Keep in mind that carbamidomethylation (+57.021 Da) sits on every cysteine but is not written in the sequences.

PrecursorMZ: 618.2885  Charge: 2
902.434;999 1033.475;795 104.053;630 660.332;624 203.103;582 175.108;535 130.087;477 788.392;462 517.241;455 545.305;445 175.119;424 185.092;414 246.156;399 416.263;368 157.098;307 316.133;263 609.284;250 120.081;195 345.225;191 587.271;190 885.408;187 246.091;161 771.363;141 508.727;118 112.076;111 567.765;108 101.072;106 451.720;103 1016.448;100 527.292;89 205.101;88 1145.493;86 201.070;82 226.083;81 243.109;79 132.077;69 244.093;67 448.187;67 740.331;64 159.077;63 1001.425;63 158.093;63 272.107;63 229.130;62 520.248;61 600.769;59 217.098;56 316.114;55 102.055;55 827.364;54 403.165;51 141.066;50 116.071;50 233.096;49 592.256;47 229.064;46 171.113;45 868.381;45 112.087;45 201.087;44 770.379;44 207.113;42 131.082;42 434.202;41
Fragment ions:
| m/z | ion |
|---|---|
| 101.072 | immonium Q |
| 102.055 | immonium E |
| 104.053 | immonium M |
| 112.087 | immonium R-NH3 |
| 158.093 | y_1-NH3 |
| 171.113 | int(AV) |
| 175.108 | a_2 |
| 175.119 | y_1 |
| 185.092 | b_2-H2O |
| 201.087 | int(EA) |
| 203.103 | b_2 |
| 205.101 | int(TM-CO) |
| 229.130 | y_2-NH3 |
| 233.096 | int(TM) |
| 243.109 | int(NQ) |
| 244.093 | int(QD) |
| 246.091 | int(MN) |
| 246.156 | y_2 |
| 316.114 | int(DEA) |
| 316.133 | b_3-H2O |
| 345.225 | y_3 |
| 416.263 | y_4 |
| 448.187 | b_4 |
| 451.720 | y_8^2 |
| 508.727 | y_9-NH3^2 |
| 517.241 | y_9^2 |
| 527.292 | y_5-H2O |
| 545.305 | y_5 |
| 567.765 | y_10^2 |
| 609.284 | precursor-H2O^2 |
| 660.332 | y_6 |
| 770.379 | y_7-H2O |
| 771.363 | y_7-NH3 |
| 788.392 | y_7 |
| 885.408 | y_8-NH3 |
| 902.434 | y_8 |
| 1016.448 | y_9-NH3 |
| 1033.475 | y_9 |
Best hit: TTMNQDEAVAR - firm
Formula: C48H82N16O20S
Precursor mass error: +1.0 ppm
Explained intensity: 80%
Backbone bonds with an ion: 10 of 10
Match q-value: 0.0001
Protein match: BMA-HSP-110 (bma-hsp-110, A0A0K0IYH1)
Organism: Brugia malayi
Measured neutral mass: 1234.562 Da

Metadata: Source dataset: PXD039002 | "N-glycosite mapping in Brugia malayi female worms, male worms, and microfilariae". The specimen is from Brugia malayi. The sample: material: whole worms; time: adult male; treatment: PNGase F deglycosylation in 18O water; extract: total tryptic peptides (no enrichment). The proteins were cleaved with trypsin. These spectra were measured on Q Exactive.